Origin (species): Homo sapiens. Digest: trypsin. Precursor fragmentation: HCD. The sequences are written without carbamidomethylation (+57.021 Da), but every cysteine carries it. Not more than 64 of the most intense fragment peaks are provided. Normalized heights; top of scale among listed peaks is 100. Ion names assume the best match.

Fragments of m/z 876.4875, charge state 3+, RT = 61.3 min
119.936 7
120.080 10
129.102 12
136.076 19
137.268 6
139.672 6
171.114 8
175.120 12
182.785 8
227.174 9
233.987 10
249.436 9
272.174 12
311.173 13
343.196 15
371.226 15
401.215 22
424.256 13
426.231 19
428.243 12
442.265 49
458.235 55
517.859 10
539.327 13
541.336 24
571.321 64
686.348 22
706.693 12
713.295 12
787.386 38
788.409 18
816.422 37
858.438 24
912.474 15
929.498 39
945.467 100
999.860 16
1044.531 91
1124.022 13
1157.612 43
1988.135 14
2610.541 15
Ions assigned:
ion	m/z
y1 +R	175.120
y3 +PE	401.215
y4 +G	458.235
y5 +L	571.321
y6 +D	686.348
y7 +T	787.386
y8 +A	858.438
y9 +S	945.467
y10 +V	1044.531
y11 +I	1157.612
b2 +VA	171.114
b5 +SAL	442.265
b6 +V	541.336
b4-H2O	311.173
b5-H2O	424.256
LI internal	227.174
ASAL internal	343.196
immonium Y	136.076
Matches: {"VASALVPSQLIYNLIVSATDLGPER selected as M+1": "probable, 90%"}
Mods: none
Formula: C118H196N30O37
Theoretical neutral mass: 2625.4378 Da
Explained intensity: 65%
Source protein: Protocadherin Fat 4 (FAT4, Q6V0I7)
Position in protein: 1586-1610
Protein's organism: Homo sapiens